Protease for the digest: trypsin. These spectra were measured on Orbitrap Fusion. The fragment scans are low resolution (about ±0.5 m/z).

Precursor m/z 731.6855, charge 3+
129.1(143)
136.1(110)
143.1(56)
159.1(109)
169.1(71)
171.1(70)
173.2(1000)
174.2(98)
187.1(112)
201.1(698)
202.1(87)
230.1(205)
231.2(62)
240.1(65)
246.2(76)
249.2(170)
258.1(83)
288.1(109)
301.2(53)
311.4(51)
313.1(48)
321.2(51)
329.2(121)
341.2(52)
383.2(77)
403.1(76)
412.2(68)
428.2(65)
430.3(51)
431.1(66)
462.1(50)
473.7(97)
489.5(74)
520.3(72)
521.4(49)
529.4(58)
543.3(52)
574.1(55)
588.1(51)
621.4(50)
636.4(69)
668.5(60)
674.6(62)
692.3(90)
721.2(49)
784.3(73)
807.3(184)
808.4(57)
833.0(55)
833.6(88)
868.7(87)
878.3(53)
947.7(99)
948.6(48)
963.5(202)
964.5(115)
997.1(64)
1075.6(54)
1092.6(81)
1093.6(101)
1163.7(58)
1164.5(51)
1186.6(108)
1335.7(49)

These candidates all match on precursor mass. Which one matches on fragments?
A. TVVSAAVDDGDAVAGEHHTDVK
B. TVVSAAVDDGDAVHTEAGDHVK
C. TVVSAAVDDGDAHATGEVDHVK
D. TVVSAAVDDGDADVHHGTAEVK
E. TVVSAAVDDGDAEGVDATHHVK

E: TVVSAAVDDGDAEGVDATHHVK. Matched b and y ions: 13 for A, 14 for B, 13 for C, 13 for D and 18 for E.

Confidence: 99%
Fragment assignments:
  129.1 y1-H2O
  173.2 a2
  201.1 b2
  246.2 y2
  383.2 y3
  520.3 y4
  529.4 b6
  621.4 y5
  668.5 y13²⁺
  692.3 y6
  807.3 y7
  808.4 y7 isotope
  833.0 y16²⁺
  868.7 y17²⁺
  947.7 y19²⁺
  963.5 y9
  964.5 y9 isotope
  997.1 y20²⁺
  1075.6 y10-NH3
  1092.6 y10
  1163.7 y11
  1335.7 y13